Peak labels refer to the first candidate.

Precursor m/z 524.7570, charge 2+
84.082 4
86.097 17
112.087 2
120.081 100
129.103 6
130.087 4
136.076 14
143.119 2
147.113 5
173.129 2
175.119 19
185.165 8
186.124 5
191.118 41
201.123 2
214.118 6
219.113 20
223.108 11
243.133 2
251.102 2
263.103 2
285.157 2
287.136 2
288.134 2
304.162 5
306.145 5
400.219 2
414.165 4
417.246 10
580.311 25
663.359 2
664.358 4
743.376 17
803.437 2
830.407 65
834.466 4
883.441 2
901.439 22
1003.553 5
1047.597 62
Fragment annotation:
m/z 175.119: y1 +R
m/z 304.162: y2 +E
m/z 417.246: y3 +L
m/z 580.311: y4 +Y
m/z 743.376: y5 +Y
m/z 830.407: y6 +S
m/z 901.439: y7 +A
m/z 219.113: b2 +FA
m/z 306.145: b3 +S
m/z 287.136: y2-NH3
m/z 400.219: y3-NH3
m/z 288.134: b3-H2O
m/z 191.118: a2
m/z 223.108: SY-CO internal
m/z 243.133: LE internal
m/z 251.102: SY internal
m/z 414.165: SYY internal
m/z 86.097: Imm-L/I
m/z 112.087: Imm-R-NH3
m/z 120.081: Imm-F
m/z 136.076: Imm-Y
ID: FASYYLER
Conf.: almost certain
Other candidates: none
Elemental formula: C50H69N11O14
Intensity explained: 75%
Backbone bonds with an ion: 7 of 7
Protein: Dolichyl-phosphate-mannose--protein mannosyltransferase (SMACR_08483, A0A8S8ZXY6)
Residues: 87-94
Organism: Sordaria macrospora
Neutral mass: 1047.499 Da

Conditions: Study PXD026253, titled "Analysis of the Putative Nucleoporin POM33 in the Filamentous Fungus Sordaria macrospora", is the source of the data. Source organism: Sordaria macrospora. Proteins were digested with trypsin. Data acquired on Q Exactive HF. Where isotope peaks gave a fragment's charge, it was converted to its singly charged m/z.